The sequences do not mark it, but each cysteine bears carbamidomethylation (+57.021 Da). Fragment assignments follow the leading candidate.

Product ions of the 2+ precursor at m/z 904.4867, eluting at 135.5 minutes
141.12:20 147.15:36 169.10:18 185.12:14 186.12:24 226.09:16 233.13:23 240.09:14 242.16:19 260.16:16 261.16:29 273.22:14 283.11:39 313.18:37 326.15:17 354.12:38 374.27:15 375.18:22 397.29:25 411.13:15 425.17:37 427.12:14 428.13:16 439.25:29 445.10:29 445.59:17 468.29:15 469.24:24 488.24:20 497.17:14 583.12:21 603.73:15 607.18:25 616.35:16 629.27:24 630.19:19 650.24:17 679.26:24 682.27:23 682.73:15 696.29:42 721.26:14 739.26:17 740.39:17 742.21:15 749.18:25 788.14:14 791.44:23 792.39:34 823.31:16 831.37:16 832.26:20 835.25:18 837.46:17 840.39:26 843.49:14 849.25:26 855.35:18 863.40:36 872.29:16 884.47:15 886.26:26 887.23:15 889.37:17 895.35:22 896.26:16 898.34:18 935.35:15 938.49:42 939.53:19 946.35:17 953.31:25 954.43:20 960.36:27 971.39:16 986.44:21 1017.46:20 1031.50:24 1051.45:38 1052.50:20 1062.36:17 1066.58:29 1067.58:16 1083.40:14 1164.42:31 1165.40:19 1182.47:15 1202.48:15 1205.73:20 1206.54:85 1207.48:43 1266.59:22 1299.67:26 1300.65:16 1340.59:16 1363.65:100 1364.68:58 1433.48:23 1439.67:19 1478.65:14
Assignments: 147.15 y1, 791.44 y7, 938.49 y8, 1051.45 y9, 1266.59 y11, 1363.65 y12, 682.27 y12++, 445.10 b5, 629.27 b7, 1017.46 b10, 313.18 b4-H2O, 427.12 b5-H2O, 428.13 b5-NH3, 739.26 b8-H2O, 242.16 y2-H2O or b3-H2O, 260.16 y2 or b3, 895.35 precursor-H2O++, 939.53 y8 iso1, 1052.50 y9 iso1, 1364.68 y12 iso1
Best candidate: ATSANPSQLFGTLM(ox)ILK, probability 0.99
Calculated mass: 1806.9550 Da | Intensity explained: 26% | Bond coverage: 7 of 16 | Protein: Transformation/transcription domain-associated protein (Trrap, A0A1D5RLL4) | Position in protein: 2259-2275 | Species: Mus musculus | Precursor neutral mass: 1806.959 Da | Residues whose order the peaks leave open: A1-N5, G11-L16

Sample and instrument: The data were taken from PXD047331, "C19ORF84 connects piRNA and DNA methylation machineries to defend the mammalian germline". The sample originates from Mus musculus. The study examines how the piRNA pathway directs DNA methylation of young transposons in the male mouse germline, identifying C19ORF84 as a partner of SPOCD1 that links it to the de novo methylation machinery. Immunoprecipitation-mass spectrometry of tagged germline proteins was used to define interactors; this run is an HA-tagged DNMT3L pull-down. Protease for the digest: trypsin. MS/MS on Orbitrap Fusion Lumos, fragmentation by HCD. Fragment masses are of low resolution, good to about 0.5 m/z.